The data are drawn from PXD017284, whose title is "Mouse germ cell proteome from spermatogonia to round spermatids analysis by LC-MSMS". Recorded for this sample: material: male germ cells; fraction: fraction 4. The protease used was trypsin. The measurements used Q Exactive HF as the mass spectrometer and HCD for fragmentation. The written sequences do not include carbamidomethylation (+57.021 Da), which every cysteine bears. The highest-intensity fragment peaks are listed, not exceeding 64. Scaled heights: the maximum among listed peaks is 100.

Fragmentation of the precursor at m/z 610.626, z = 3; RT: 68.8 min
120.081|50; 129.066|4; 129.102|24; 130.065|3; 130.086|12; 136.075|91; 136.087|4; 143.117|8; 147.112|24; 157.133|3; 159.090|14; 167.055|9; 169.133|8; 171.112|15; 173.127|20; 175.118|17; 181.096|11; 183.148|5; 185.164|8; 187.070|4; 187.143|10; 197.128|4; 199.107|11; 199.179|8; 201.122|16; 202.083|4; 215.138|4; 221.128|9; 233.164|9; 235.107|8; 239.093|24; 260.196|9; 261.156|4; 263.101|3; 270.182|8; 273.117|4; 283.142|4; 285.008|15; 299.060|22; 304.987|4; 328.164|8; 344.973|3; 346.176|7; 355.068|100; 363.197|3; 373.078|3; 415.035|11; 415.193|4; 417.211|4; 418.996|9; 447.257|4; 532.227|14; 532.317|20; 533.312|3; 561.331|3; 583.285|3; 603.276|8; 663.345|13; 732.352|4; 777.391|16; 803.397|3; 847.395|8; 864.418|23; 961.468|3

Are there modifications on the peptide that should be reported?
None to report.

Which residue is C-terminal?
Lysine [K].

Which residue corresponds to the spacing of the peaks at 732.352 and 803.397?
gap=71.045; residue=alanine (A); residue mass=71.037

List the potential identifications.
ISPTFADAYSNMGNTLK, probability 0.99

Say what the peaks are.
m/z 147.112: y1
m/z 260.196: y2
m/z 663.345: y6
m/z 777.391: y7
m/z 864.418: y8
m/z 201.122: b2
m/z 732.352: b7
m/z 803.397: b8
m/z 129.102: y1-H2O
m/z 130.086: y1-NH3
m/z 847.395: y8-NH3
m/z 173.127: a2
m/z 270.182: a3
m/z 171.112: internal PT-CO
m/z 181.096: internal PT-H2O
m/z 187.070: internal AD
m/z 187.143: internal TL-CO
m/z 197.128: internal TL-H2O
m/z 199.107: internal PT
m/z 202.083: internal SN
m/z 215.138: internal TL
m/z 235.107: internal AY
m/z 273.117: internal GNT
m/z 328.164: internal PTF-H2O
m/z 346.176: internal PTF
m/z 417.211: internal PTFA
m/z 603.276: internal PTFADA
m/z 120.081: imm. F
m/z 136.075: imm. Y

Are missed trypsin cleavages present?
Missed sites: 0.

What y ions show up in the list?
y1, y2, y6, y7 and y8.

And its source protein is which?
UDP-N-acetylglucosamine--peptide N-acetylglucosaminyltransferase 110 kDa subunit (Ogt, Q8CGY8), residues 390 to 406.